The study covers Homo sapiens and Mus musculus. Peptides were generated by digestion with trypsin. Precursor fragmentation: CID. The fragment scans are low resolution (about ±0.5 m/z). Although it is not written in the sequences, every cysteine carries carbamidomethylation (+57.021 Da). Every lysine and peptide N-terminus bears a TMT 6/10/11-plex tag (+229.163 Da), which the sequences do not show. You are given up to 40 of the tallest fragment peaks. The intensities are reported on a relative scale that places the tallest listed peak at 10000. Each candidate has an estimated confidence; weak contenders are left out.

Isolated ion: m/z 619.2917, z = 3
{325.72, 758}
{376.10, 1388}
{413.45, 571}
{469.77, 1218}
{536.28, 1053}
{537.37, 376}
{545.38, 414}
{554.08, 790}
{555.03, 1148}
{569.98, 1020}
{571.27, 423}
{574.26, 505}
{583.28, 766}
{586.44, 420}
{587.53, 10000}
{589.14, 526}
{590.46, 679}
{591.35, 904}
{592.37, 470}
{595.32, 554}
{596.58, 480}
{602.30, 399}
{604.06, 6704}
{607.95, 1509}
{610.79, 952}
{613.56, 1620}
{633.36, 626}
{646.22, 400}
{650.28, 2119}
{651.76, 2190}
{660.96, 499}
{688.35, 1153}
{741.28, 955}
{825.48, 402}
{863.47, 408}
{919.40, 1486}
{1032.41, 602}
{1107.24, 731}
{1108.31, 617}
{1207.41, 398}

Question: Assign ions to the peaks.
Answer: y3++ 325.72 | y1 376.10 | y2 536.28 | y2 M+1 537.37 | b8++ 554.08 | b3 or b9++ 604.06 | parent-H2O+++ 613.56 | y3 650.28 | b10-H2O++ 651.76 | b10++ 660.96 | b11++ 741.28 | b8 1107.24 | b8 M+1 1108.31

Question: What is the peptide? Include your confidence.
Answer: DCVDGSDEVNCK
Probability correct: 0.99

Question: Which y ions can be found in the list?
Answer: y1, y2 and y3.

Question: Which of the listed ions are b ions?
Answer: b8, b10 and b11.

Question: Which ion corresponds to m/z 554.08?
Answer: The ion b8++ gives the peak at m/z 554.08; it corresponds to the first 8 residues (DCVDGSDE), charge 2+.